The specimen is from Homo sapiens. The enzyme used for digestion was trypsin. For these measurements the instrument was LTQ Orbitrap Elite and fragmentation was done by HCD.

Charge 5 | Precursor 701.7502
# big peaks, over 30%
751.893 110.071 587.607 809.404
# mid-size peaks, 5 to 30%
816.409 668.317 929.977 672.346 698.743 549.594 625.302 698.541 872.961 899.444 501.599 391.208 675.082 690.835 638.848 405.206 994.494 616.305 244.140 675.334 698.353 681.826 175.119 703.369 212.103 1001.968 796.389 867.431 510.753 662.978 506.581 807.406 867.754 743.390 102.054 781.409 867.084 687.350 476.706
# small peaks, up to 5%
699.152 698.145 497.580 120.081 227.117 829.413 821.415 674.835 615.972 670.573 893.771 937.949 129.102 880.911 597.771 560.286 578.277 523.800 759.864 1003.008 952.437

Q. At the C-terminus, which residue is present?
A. R, that is, arginine.

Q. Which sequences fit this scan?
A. SRPPSFHPNVSSSHENLEPETETESVVSLRR 0.99

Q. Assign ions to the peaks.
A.
102.05  Imm-E
110.07  Imm-H
120.08  Imm-F
175.12  y1
212.10  int(PN)
244.14  b2
405.21  b7++
501.60  y13+++
506.58  b14+++
510.75  b9++
523.80  y9++
549.59  b15+++
560.29  b10++
587.61  b16+++
625.30  b17+++
638.85  y11++
668.32  b18+++
672.35  b6
681.83  b13-H2O++
690.84  b13++
698.15  parent-H2O^5
703.37  y12++
751.89  y13++
781.41  a7
807.41  y14-H2O++
809.40  b7
816.41  y14++
867.08  y23+++
872.96  y15++
880.91  b16++
899.44  y24+++
929.98  y16++
994.49  y17++
1001.97  b18++

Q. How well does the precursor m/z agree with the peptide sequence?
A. That is an error of +3.3 ppm, since the calculated m/z is 701.7479.

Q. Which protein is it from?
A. Segment polarity protein dishevelled homolog DVL-2 (DVL2, O14641), residues 131 to 161.